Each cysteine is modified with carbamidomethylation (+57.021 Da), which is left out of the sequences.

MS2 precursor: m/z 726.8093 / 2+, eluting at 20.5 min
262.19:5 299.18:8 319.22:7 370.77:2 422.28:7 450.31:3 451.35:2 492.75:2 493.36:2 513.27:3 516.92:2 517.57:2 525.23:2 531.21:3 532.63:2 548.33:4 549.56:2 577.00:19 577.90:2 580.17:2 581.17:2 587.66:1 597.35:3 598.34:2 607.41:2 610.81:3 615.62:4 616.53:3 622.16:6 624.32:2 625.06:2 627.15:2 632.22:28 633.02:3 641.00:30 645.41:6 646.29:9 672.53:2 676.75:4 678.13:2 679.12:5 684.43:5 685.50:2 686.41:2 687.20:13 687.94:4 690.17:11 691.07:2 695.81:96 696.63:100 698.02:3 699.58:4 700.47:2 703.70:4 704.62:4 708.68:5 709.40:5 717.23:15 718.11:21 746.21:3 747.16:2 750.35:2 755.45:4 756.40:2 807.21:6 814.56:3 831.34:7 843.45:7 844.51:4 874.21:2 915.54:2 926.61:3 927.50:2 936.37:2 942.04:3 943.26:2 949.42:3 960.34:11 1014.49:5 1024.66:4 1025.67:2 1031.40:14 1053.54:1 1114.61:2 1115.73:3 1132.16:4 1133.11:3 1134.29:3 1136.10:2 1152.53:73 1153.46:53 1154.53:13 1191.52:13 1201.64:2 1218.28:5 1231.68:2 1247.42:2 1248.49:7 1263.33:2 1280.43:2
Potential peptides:
1) TASKEEANEACGW - very strong, 99%
Calculated monoisotopic mass: 1451.5987 Da | Mass error: +3.7 ppm | Intensity explained: 20% | Neutral mass: 1451.604 Da | Peptide ends: one end was not made by the enzyme | Order not shown by the fragments: T1-A2, S3-E5
Fragment ions: y2 262.19, y5 622.16, y11-18^2 or y11-17^2 632.22, y11^2 641.00, b6 646.29, b7 717.23, y7 807.21, b8 831.34, y8 936.37, b9 960.34, b10-17 1014.49, b10 1031.40, b11 1191.52, b12 1248.49, y11 1280.43

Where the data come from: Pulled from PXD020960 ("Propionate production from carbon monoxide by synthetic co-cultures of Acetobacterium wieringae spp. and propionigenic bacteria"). The study's record names Acetobacterium wieringae and Anaerotignum neopropionicum DSM 3847. The sample: strain: Acetobacterium wieringae strain JM + Anaerotignum neopropionicum DSM 3847; material: cell pellet; treatment: carbon monoxide with 20 mM acetate; medium: basal medium with 1 mM formate, 0.1 g/L yeast extract, 20 mM acetate, CO/N2/CO2 (50:30:20) headspace; time: day 15; extract: SDS lysate, in-gel trypsin digest; fraction: gel slice 2. Digestion protease: trypsin. Instrument = LTQ Orbitrap; fragmentation = CID. The fragment scans are low resolution (about ±0.5 m/z).